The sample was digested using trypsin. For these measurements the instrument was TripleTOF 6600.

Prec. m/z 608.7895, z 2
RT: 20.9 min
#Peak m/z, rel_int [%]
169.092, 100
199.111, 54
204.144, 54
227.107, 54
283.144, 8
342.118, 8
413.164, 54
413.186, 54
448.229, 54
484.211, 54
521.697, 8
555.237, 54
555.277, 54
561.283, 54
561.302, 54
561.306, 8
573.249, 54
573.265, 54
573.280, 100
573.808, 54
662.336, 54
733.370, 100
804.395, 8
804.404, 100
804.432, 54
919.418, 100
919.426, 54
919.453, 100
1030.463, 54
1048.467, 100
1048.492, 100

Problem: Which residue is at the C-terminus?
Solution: Lysine, K.

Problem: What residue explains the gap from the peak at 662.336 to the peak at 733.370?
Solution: Subtraction gives 71.034, which matches the residue mass of alanine (A) (71.037).

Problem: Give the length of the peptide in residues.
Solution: 12 residues in total.

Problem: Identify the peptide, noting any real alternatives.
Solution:
* APEDAATLEDGK | 99%

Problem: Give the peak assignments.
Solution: 169.092 b2, 733.370 y7, 804.404 y8, 1048.492 y10, 413.164 b4, 555.237 b6, 561.283 y5, 573.265 y11^2, 662.336 y6, 919.426 y9, 1030.463 y10-H2O

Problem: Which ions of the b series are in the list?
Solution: b2, b4 and b6.

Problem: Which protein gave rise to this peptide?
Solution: Protein disulfide-isomerase (QYE76_017973, A0AAD8PJ50), residues 156 to 167.

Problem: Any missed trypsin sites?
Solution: It has none.